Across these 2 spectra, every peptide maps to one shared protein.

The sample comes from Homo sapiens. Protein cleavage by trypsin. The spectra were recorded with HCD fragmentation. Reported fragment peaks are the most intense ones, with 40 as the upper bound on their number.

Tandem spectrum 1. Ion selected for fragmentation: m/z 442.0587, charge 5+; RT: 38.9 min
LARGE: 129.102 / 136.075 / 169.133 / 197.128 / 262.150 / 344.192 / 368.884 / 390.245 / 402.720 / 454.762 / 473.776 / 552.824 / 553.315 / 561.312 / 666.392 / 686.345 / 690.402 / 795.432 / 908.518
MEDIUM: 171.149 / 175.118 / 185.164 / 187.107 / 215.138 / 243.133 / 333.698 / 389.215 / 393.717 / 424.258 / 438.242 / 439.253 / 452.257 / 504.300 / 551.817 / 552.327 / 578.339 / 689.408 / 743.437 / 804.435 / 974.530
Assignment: LRQYKDVAKPVIELYKSR (99%)
Fragment matches: 368.884 = y9+++, 552.824 = y9++, 169.133 = int PV-CO, 390.245 = y3, 454.762 = y7++, 262.150 = y2, 136.075 = imm. Y, 402.720 = b6++, 795.432 = y6, 666.392 = y5, 197.128 = int PV, 561.312 = b4, 908.518 = y7, 333.698 = y5++, 504.300 = y8++, 551.817 = b9++, 804.435 = b6, 439.253 = int PVIE, 974.530 = b8, 215.138 = int IE-CO, 243.133 = int IE, 689.408 = b5, 175.118 = y1, 393.717 = b6-H2O++, 452.257 = b7++, 389.215 = y6-H2O++

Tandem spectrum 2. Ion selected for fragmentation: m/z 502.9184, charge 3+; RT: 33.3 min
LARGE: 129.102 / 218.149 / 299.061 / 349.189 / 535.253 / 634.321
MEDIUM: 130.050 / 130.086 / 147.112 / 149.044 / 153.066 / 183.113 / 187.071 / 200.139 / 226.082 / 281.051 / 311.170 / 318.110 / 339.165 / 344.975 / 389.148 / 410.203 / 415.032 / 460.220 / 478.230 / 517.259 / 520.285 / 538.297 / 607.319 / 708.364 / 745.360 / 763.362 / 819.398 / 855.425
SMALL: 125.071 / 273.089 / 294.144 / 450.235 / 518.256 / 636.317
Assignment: ENIKASTEVGEMAK (99%)
Fragment matches: 535.253 = y5, 634.321 = y6, 129.102 = y1-H2O, 349.189 = y3, 218.149 = y2, 318.110 = int GEM, 538.297 = b5-H2O, 147.112 = y1, 187.071 = int GE, 226.082 = b2-H2O, 130.086 = y1-NH3, 200.139 = y2-H2O, 389.148 = int GEMA, 339.165 = b3-H2O, 478.230 = y4, 855.425 = b8-H2O, 763.362 = y7, 460.220 = y4-H2O

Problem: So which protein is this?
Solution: Adenylate kinase 4, mitochondrial (AK4, P27144).

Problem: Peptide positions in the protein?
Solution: ENIKASTEVGEMAK (42-55), LRQYKDVAKPVIELYKSR (171-188).

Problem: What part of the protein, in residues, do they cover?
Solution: 32 of its 223 residues (14%).